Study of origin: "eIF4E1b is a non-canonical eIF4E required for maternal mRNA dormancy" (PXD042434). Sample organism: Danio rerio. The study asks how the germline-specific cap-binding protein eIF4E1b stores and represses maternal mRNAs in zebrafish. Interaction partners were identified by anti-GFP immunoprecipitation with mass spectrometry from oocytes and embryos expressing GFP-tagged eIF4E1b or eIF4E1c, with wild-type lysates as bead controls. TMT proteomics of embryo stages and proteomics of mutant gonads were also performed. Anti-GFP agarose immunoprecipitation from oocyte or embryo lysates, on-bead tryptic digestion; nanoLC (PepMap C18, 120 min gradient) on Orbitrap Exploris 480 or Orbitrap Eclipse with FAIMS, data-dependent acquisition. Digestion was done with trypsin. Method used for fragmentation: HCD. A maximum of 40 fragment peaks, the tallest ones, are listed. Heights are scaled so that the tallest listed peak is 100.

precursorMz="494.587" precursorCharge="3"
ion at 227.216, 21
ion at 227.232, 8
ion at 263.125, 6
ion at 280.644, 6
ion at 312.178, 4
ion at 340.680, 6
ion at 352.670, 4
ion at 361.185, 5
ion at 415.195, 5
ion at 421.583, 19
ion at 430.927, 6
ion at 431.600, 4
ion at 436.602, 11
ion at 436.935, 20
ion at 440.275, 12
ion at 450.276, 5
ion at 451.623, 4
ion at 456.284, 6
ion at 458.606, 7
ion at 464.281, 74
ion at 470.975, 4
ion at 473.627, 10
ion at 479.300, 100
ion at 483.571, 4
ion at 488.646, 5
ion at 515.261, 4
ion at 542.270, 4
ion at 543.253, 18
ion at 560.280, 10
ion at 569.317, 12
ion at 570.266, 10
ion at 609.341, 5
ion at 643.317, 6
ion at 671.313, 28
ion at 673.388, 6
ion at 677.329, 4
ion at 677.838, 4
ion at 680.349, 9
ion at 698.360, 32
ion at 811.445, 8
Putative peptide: EREQQIEEHRK (prob. 99%)
Modifications: none | Molecular formula: C60H100N22O22 | Backbone bonds with an ion: 6 of 10 | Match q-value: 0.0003 | Protein match: Drebrin (dbn1, A0A8M3ALR8) | Taxon: Danio rerio
Annotated peaks:
440.275	y_3+
569.317	y_4+
698.360	y_5+
811.445	y_6+
415.195	b_3+
543.253	b_4+
671.313	b_5+
680.349	y_5-H2O+
340.680	y_5-H2O++
263.125	b_4-H2O++
515.261	a_4+
643.317	a_5+
542.270	int REQQ